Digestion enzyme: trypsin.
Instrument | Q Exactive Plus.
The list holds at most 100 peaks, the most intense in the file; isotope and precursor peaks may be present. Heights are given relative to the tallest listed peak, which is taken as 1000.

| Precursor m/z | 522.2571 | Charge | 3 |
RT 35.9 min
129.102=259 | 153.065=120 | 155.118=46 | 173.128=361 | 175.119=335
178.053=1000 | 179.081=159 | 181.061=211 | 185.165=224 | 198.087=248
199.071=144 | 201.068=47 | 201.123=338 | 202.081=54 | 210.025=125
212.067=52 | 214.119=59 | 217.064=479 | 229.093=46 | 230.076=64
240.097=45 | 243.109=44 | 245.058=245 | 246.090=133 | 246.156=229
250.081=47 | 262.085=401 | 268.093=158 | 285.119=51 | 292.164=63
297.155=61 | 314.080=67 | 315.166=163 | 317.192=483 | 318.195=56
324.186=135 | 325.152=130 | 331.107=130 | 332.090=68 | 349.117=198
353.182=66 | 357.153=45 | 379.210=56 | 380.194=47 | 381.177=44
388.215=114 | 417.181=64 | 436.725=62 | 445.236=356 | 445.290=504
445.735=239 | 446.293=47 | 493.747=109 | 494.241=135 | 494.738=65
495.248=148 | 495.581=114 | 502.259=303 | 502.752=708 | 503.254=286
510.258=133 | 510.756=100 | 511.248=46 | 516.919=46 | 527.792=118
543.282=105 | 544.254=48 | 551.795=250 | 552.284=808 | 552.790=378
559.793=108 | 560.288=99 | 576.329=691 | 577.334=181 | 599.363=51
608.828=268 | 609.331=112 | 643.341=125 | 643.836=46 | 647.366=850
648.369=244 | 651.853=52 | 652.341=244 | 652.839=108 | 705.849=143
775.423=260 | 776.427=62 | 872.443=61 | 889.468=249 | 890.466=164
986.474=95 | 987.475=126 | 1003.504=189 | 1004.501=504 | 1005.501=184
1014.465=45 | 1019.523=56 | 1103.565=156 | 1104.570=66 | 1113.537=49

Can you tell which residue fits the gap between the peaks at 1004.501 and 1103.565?
Gap 99.064: valine (V), residue mass 99.068.

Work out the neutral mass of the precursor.
With 1.00728 as the proton mass, (m/z − 1.00728) × 3 = 1563.749 Da.

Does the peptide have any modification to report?
Modified: yes (oxidation on M1 and deamidation on N6).

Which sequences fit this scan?
M[Oxidation]NSLVN[Deamidated]NQAMKAAR
Reliability: 98%

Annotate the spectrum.
173.128,internal SL-CO
175.119,y1
198.087,b2-CH4SO
201.123,internal SL
202.081,internal NS
230.076,internal N[Deamidated]N
243.109,internal NQ
245.058,b2-NH3
246.156,y2
262.085,b2
285.119,b3-CH4SO
297.155,internal NSL-H2O
315.166,internal NSL
317.192,y3
318.195,y3 isotope
324.186,y6++
331.107,b3-H2O
332.090,b3-NH3
349.117,b3
388.215,y7++
436.725,y8-NH3++
445.236,y8++
445.290,y4
445.735,y8++ isotope
446.293,y4 isotope
494.241,y9-NH3++
494.738,y9-NH3++ isotope
502.752,y9++
503.254,y9++ isotope
552.284,y10++
552.790,y10++ isotope
576.329,y5
577.334,y5 isotope
608.828,y11++
609.331,y11++ isotope
643.341,y12-H2O++
647.366,y6
648.369,y6 isotope
652.341,y12++
652.839,y12++ isotope
775.423,y7
776.427,y7 isotope
872.443,y8-NH3
889.468,y8
890.466,y8 isotope
987.475,y9-NH3
1004.501,y9
1005.501,y9 isotope
1103.565,y10
1104.570,y10 isotope

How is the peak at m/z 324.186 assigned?
The signal at m/z 324.186 corresponds to y6++, namely the last 6 residues (AMKAAR), charge 2+.

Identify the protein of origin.
Auxin-responsive protein IAA12 (IAA12, Q38830), residues 81 to 94 (shared; other genes: 3).

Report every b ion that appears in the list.
b2 and b3.

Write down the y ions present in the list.
y1, y2, y3, y4, y5, y6, y7, y8, y9, y10, y11 and y12.